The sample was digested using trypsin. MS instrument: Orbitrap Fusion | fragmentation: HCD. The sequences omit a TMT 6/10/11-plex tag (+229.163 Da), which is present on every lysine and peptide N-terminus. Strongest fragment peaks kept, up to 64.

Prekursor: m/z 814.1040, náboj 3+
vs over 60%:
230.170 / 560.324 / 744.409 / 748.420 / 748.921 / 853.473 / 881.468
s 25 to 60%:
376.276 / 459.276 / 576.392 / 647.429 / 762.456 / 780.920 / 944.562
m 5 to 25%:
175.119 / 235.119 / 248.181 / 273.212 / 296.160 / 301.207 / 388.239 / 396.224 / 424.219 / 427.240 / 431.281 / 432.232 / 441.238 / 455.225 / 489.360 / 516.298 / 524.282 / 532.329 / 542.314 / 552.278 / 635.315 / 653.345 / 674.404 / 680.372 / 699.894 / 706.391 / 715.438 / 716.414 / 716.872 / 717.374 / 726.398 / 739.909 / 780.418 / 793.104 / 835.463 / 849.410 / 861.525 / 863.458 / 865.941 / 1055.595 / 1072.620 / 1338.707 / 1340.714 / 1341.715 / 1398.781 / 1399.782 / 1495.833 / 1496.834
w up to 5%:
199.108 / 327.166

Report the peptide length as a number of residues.
19 residues.

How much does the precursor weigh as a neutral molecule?
2439.290 Da, from (m/z − 1.00728) × 3.

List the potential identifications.
ASATPSHPPTQQM[Oxidation]VDASIK
Conf.: 99%

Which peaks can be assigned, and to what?
199.108 [TP internal], 230.170 [cleaved tag], 235.119 [HP internal], 273.212 [a(1)+], 296.160 [PPT internal], 301.207 [b(1)+], 327.166 [PTQ internal], 376.276 [y(1)+], 388.239 [b(2)+], 424.219 [PPTQ internal], 431.281 [a(3)+], 432.232 [b(7)-H2O++], 441.238 [b(7)++], 455.225 [PTQQ internal], 459.276 [b(3)+], 489.360 [y(2)+], 532.329 [a(4)+], 542.314 [b(4)-H2O+], 552.278 [PPTQQ internal], 560.324 [b(4)+], 576.392 [y(3)+], 647.429 [y(4)+], 716.414 [a(6)+], 716.872 [b(12)++], 717.374 [b(12)++ isotope], 726.398 [b(6)-H2O+], 744.409 [b(6)+], 748.420 [y(12)-CH4SO++], 748.921 [y(12)-CH4SO++ isotope], 762.456 [y(5)+], 780.418 [y(12)++], 780.920 [y(12)++ isotope], 853.473 [a(7)+], 861.525 [y(6)+], 863.458 [b(7)-H2O+], 881.468 [b(7)+], 944.562 [y(7)-CH4SO+], 1072.620 [y(8)-CH4SO+], 1398.781 [y(11)-CH4SO+], 1399.782 [y(11)-CH4SO+ isotope], 1495.833 [y(12)-CH4SO+], 1496.834 [y(12)-CH4SO+ isotope]

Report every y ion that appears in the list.
y1, y2, y3, y4, y5, y6 and y12.

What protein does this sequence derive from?
Histone H1 (His1, P02255), residues 40 to 58; number of other genes with the same peptide: 4.